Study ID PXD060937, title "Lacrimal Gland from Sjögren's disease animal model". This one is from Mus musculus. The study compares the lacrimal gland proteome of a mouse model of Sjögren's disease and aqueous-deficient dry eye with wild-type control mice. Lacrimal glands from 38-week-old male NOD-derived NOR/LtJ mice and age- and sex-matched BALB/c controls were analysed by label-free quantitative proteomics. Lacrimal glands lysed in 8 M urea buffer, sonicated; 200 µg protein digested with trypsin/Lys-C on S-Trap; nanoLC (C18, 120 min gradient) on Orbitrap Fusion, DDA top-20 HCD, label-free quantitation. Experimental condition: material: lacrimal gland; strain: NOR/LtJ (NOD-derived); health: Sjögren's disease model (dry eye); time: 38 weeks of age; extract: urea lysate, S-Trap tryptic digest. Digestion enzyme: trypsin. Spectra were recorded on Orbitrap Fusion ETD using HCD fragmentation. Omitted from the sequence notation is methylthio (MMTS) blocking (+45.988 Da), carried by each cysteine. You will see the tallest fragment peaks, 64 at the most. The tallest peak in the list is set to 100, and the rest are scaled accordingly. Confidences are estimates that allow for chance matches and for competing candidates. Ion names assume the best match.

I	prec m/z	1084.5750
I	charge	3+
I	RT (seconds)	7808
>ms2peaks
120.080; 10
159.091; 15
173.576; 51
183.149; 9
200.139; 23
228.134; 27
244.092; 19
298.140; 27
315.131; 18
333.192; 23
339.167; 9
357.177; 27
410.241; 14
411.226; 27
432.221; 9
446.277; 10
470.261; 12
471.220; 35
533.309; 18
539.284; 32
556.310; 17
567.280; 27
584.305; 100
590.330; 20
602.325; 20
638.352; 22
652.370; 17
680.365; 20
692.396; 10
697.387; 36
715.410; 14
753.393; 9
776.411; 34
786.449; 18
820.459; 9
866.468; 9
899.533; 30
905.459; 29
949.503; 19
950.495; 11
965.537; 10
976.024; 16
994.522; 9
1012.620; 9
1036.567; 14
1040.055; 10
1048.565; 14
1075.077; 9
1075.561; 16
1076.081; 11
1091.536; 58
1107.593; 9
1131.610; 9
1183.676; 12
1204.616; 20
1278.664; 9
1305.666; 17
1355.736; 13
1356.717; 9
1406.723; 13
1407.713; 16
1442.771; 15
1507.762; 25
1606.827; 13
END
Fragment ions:
  333.192 y2 +WK
  446.277 y3 +I
  533.309 y4 +S
  590.330 y5 +G
  776.411 y6 +W
  905.459 y7 +E
  1091.536 y8 +W
  1204.616 y9 +L
  1305.666 y10 +T
  1406.723 y11 +T
  1507.762 y12 +T
  1606.827 y13 +V
  228.134 b2 +NI
  357.177 b3 +E
  471.220 b4 +N
  584.305 b5 +I
  697.387 b6 +I
  994.522 b9 +PAE
  339.167 b3-18
  567.280 b5-17
  680.365 b6-17
  200.139 a2
  556.310 a5
  244.092 int EN
  298.140 int PAE
  410.241 int PLAQ
  411.226 int IPAE
  470.261 int IENI
  539.284 int PLAQE
  638.352 int PLAQEV
  159.091 imm. W
Assignment: NIENIIPAEIPLAQEVTTTLWEWGSIWK (prob. 99%)
Chemical formula: C152H231N35O44 | Theoretical neutral mass: 3250.6914 Da | Mass error: +3.6 ppm | Backbone bonds with an ion: 18 of 27 | From protein: Dedicator of cytokinesis protein 2 (Dock2, Q8C3J5) | Protein positions: 76-103 | Species: Mus musculus | Neutral mass: 3250.703 Da